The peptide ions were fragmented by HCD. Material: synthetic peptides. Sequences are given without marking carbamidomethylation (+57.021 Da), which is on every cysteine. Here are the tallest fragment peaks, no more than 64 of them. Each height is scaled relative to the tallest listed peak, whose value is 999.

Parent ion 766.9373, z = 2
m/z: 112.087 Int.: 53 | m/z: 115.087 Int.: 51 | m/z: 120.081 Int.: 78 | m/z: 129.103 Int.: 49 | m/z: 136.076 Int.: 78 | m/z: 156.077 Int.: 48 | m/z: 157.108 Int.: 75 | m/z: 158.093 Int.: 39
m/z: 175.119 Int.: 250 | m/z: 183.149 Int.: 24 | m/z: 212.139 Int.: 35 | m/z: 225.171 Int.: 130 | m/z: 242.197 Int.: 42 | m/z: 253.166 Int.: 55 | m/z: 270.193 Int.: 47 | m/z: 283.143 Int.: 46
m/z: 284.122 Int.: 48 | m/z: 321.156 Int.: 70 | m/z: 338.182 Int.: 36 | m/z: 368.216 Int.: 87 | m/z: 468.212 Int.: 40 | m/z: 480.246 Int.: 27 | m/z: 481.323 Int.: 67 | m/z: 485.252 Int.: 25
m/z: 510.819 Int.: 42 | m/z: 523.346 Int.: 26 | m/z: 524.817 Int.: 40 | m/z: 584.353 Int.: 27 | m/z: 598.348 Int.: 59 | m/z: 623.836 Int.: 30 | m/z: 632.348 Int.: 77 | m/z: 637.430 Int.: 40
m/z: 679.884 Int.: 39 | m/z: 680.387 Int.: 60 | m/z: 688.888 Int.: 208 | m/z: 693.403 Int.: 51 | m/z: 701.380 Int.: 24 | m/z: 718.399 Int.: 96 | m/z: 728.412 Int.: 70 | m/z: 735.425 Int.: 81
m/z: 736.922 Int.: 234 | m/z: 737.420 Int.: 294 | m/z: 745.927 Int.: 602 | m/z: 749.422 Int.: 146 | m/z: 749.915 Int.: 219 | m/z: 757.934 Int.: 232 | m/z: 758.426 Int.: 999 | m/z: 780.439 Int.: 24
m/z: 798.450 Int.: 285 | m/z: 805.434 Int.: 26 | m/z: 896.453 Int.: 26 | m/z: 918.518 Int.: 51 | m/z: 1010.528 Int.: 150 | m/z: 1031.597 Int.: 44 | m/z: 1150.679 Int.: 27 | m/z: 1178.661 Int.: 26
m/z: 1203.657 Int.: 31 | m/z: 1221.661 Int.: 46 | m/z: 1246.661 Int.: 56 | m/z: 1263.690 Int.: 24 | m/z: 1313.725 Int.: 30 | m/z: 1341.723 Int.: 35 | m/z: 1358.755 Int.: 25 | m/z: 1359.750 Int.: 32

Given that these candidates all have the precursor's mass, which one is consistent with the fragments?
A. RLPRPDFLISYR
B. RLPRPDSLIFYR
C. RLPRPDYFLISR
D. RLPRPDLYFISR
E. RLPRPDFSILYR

B: RLPRPDSLIFYR.

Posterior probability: 99%
Peaks accounted for: [(175.119, "y1 +R"), (338.182, "y2 +Y"), (485.252, "y3 +F"), (798.450, "y6 +SLI"), (1010.528, "y8 +PD"), (1263.690, "y10 +PR"), (632.348, "y10++"), (688.888, "y11++ +L"), (270.193, "b2 +RL"), (523.346, "b4 +PR"), (735.425, "b6 +PD"), (368.216, "b6++"), (524.817, "b9++ +SLI"), (598.348, "b10++ +F"), (1358.755, "b11 +Y"), (679.884, "b11++"), (157.108, "y1-H2O"), (158.093, "y1-NH3"), (321.156, "y2-NH3"), (780.439, "y6-H2O"), (896.453, "y7-NH3"), (1246.661, "y10-NH3"), (623.836, "y10-NH3++"), (1359.750, "y11-NH3"), (253.166, "b2-NH3"), (718.399, "b6-NH3"), (805.434, "b7-NH3"), (918.518, "b8-NH3"), (1031.597, "b9-NH3"), (1178.661, "b10-NH3"), (1341.723, "b11-NH3"), (242.197, "a2"), (757.934, "p-H2O++"), (758.426, "p-NH3++"), (112.087, "immonium R-NH3"), (120.081, "immonium F"), (136.076, "immonium Y"), (680.387, "b11++ 13C")]